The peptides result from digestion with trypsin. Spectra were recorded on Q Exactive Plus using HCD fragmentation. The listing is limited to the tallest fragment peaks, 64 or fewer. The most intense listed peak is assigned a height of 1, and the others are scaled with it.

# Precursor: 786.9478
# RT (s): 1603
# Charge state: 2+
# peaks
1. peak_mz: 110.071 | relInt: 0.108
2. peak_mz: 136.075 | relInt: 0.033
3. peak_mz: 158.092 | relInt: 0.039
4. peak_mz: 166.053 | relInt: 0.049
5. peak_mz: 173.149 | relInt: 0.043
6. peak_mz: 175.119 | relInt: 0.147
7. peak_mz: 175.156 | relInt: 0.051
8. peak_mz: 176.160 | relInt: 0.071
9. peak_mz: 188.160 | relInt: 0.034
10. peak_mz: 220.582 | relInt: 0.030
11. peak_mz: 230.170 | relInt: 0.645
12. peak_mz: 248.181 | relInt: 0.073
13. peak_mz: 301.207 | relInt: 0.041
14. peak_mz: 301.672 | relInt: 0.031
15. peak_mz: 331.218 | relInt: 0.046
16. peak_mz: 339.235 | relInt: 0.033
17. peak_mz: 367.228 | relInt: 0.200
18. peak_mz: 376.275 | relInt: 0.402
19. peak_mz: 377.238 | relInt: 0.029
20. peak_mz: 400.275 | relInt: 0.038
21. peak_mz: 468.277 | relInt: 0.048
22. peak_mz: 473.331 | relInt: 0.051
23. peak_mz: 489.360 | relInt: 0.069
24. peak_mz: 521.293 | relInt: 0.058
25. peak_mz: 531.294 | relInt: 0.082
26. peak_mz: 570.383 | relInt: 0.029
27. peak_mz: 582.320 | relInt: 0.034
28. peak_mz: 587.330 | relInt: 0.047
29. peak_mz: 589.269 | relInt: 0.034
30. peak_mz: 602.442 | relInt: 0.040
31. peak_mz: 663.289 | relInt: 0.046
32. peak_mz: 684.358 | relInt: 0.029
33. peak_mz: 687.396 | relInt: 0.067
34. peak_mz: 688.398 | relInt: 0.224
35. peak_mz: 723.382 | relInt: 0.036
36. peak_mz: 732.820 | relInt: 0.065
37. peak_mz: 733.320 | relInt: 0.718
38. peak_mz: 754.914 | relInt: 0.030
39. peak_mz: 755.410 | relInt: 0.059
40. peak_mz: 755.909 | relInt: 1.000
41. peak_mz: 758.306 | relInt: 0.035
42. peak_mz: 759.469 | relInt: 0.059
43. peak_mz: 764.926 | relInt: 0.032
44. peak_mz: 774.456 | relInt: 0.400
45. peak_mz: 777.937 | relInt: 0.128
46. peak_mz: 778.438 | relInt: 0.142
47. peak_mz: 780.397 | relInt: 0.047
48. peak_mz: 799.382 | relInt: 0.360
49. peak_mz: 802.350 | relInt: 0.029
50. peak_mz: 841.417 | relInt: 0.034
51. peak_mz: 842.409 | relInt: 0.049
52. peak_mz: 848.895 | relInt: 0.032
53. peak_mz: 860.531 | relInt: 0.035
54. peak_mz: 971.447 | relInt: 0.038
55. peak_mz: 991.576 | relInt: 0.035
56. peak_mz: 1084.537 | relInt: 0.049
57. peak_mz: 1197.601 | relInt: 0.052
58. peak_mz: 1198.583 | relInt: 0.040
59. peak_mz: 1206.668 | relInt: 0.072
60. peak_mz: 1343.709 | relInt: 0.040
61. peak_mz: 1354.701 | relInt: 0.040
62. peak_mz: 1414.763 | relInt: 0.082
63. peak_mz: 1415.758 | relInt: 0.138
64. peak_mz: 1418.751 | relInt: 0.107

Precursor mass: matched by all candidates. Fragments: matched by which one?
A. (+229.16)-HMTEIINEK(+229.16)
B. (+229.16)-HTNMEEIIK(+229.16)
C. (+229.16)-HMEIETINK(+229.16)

The answer is B. Number of matched b and y ions: 4 for A, 13 for B and 4 for C.

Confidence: 0.99
Matched peaks: 110.071 is H immonium | 230.170 is whole tag | 339.235 is a1 | 367.228 is b1 | 376.275 is y1 | 468.277 is b2 | 489.360 is y2 | 582.320 is b3 | 602.442 is y3 | 777.937 is parent-H2O^2 | 778.438 is parent-NH3^2 | 842.409 is b5 | 860.531 is y5 | 971.447 is b6 | 991.576 is y6 | 1084.537 is b7 | 1197.601 is b8 | 1206.668 is y8